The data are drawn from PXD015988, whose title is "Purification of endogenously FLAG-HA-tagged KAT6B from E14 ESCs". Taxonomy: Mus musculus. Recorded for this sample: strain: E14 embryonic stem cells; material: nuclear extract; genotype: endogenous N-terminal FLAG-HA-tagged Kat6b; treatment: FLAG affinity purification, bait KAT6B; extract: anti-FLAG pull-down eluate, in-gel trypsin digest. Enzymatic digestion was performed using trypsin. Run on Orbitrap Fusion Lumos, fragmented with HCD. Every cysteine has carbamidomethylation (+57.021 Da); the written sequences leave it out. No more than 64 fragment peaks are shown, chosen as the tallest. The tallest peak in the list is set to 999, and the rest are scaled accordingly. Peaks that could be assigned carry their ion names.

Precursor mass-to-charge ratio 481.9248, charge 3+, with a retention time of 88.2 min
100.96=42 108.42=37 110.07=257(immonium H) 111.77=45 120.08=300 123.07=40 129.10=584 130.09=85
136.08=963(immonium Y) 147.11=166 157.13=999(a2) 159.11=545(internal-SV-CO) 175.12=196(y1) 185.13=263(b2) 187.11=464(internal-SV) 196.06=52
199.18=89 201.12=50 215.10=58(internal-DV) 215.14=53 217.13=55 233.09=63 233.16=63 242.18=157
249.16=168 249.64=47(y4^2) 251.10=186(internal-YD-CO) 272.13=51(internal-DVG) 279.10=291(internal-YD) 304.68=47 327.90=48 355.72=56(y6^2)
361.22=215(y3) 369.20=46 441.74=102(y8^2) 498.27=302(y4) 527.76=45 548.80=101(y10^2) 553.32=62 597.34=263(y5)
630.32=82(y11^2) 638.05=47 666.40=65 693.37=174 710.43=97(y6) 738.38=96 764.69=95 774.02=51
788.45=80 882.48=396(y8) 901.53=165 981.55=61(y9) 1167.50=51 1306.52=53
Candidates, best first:
1. ALYDVGDIVHSVR: 99%
Precursor mass error: +0.5 ppm
Matched intensity: 65%
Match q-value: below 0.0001
Protein match: Lysine-specific demethylase 3A (Kdm3a, Q6PCM1)
Residues: 730-742
Taxon: Mus musculus
Precursor neutral mass: 1442.753 Da